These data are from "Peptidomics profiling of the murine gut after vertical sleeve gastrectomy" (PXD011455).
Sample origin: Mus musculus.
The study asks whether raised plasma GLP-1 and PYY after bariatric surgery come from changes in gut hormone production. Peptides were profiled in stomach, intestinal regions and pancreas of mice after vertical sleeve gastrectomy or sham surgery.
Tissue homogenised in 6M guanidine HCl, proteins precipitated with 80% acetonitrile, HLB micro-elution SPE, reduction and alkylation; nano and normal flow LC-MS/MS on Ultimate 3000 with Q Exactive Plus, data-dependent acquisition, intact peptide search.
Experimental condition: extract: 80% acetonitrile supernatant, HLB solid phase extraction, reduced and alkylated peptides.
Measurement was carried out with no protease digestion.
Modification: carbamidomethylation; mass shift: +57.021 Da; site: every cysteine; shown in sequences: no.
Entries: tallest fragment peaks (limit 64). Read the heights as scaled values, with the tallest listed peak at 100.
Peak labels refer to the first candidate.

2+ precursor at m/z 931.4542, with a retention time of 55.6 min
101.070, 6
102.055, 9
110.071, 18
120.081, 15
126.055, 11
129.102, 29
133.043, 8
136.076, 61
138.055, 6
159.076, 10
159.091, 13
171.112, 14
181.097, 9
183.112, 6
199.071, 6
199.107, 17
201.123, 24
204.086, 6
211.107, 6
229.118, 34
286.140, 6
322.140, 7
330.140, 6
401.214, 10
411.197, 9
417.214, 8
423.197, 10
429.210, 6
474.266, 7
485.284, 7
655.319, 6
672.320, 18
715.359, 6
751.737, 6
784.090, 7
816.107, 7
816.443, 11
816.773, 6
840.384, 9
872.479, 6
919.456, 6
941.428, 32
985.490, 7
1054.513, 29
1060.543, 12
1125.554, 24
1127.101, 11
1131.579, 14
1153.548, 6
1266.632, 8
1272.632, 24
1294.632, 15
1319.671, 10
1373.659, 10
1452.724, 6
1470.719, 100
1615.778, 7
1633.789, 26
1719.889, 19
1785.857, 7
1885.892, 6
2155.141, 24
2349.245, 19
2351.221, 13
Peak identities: a(1) = 102.055; F immonium = 120.081; Y immonium = 136.076; y(2)-H2O = 159.076; int. PT-CO = 171.112; int. PT-H2O = 181.097; int. PT = 199.107; a(2) = 201.123; b(2)-H2O = 211.107; b(2) = 229.118; y(3)-H2O = 322.140; int. PTFA = 417.214; y(8) = 840.384; y(9) = 941.428; y(10) = 1054.513; y(11) = 1125.554; y(12) = 1272.632; b(12)-NH3 = 1319.671; y(13) = 1373.659; y(14)-H2O = 1452.724; y(14) = 1470.719; y(15)-H2O = 1615.778; y(15) = 1633.789
Best hit: EVYPTFALTTRGDAYGT (99%)
PTMs: none
Molecular formula: C84H124N20O28
Monoisotopic mass: 1860.8894 Da
Error: +2.4 ppm
Cleavages seen: 8 of 16
Protein match: APOBEC1 complementation factor (A1cf, Q5YD48)
Protein positions: 578-594
Protein's organism: Mus musculus
Precursor neutral mass: 1860.894 Da
Order not shown by the fragments: E1-V2, T10-T17